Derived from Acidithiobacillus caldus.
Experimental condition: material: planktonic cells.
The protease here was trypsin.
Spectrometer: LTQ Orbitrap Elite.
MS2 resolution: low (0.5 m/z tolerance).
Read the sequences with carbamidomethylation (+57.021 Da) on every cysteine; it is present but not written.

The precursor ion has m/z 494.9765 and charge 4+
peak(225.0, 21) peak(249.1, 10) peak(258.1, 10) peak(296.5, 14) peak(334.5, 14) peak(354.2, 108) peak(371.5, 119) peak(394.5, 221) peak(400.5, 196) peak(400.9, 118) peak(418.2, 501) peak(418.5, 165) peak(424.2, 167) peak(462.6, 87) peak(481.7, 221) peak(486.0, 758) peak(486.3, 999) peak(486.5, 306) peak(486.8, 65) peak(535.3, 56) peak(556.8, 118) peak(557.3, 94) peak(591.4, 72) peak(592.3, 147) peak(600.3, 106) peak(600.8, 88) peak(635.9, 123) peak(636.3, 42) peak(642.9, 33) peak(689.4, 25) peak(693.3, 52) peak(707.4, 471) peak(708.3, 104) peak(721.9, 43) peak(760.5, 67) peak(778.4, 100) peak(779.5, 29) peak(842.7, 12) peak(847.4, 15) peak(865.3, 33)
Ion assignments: y4 (535.3); y5 (592.3); y6 (707.4); y6++ (354.2); y7 (778.4); y8 (865.3); b9++ (556.8); b10++ (600.3); b10+++ (400.9); b11++ (635.9); b12++ (693.3); b13++ (721.9); b13+++ (481.7); y6-H2O (689.4); y7-H2O (760.5); b10-H2O++ (591.4); b6++ or b9+++ (371.5); y8-H2O++ or b11+++ (424.2); y6 13C (708.3); y7 13C (779.5)
Match: ARENRDNQQSADGMQEK (90%)
Elemental formula: C75H125N29O32S
Mass error: +0.1 ppm
Protein: Small ribosomal subunit protein uS5 (rpsE, A0A1E7YTW7)
Protein positions: 2-18